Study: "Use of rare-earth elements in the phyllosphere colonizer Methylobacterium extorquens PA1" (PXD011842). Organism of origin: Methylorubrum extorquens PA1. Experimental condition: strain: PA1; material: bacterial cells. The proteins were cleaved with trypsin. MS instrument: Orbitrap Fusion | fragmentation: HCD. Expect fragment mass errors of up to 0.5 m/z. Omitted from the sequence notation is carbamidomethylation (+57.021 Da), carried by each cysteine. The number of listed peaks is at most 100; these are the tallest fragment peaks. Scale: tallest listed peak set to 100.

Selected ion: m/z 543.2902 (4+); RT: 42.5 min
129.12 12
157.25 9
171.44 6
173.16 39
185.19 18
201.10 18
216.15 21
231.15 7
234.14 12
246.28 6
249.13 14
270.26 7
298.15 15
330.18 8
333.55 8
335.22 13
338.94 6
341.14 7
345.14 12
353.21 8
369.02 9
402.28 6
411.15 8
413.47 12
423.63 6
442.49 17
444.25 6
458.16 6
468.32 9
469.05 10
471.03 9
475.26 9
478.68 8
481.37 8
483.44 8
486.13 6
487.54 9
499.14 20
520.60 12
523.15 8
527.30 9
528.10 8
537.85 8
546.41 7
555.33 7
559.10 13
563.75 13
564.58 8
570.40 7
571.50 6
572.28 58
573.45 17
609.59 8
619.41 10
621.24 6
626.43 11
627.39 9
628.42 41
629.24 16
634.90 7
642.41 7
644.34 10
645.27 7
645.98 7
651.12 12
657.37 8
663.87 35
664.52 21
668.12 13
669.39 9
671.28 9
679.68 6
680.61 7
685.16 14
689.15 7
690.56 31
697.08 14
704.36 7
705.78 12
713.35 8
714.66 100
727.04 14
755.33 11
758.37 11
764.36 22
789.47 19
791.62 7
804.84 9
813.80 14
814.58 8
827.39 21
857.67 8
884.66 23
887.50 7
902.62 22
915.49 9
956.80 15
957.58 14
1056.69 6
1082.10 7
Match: TVTNEVVTAEELGGAKVHTSK 0.99
PTMs: none
Theoretical neutral mass: 2169.1277 Da
Precursor mass error: +1.8 ppm
Backbone bonds with an ion: 13 of 20
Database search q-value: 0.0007
Order not fixed by the main ion series: T3-E5, G14-H18, S20-K21
Annotated peaks: {"y1-H2O": 129.12, "a2": 173.16, "b2": 201.10, "y2-H2O": 216.15, "y2": 234.14, "y3": 335.22, "y10^2": 499.14, "b5-H2O": 527.30, "y11^2": 563.75, "y12^2": 628.42, "b6": 644.34, "y13^2": 663.87, "y20^3": 690.56, "y14^2": 714.66, "y15^2": 764.36, "y16^2": 813.80, "y8": 827.39, "y9": 884.66, "b9": 915.49}